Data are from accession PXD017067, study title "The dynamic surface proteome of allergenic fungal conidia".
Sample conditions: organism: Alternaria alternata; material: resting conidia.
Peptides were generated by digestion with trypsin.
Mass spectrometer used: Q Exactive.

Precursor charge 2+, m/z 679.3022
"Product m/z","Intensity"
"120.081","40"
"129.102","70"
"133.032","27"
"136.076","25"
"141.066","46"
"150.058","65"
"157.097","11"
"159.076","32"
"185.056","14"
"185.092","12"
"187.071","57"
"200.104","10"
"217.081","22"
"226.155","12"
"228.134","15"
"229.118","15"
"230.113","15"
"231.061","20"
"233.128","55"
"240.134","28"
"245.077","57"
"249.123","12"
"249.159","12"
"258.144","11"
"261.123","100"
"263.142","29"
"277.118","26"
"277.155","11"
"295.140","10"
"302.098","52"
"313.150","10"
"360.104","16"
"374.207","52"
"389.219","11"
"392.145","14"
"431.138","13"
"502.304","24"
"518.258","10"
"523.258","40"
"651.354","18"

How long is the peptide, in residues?
11 residues long.

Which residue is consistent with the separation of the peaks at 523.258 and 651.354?
The spacing comes out at 128.096. That corresponds to lysine (K), residue mass 128.095.

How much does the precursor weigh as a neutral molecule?
Using (m/z − 1.00728) × 2, the mass is 1356.590 Da.

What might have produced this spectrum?
#1 ADDEFEKPYLM: firm, 99%

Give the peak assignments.
120.081: imm. F
136.076: imm. Y
150.058: y1
159.076: a2
187.071: b2
263.142: y2
302.098: b3
360.104: internal DDE
374.207: internal PYL
389.219: internal KPY
392.145: internal DEF
431.138: b4
502.304: internal KPYL
518.258: internal EKPY
523.258: y4
651.354: y5

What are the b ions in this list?
b2, b3 and b4.

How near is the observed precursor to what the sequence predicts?
The calculated m/z equals 679.3027; accordingly, the error equals -0.7 ppm.

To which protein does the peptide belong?
DUF6699 domain-containing protein (AA0117_g6420, A0A4Q4NFR3, Alternaria alternata), residues 123 to 133 (other genes whose proteins hold it: 1).

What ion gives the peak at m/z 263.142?
Ion y2 is the peak at m/z 263.142: the last 2 residues (LM), charge 1+.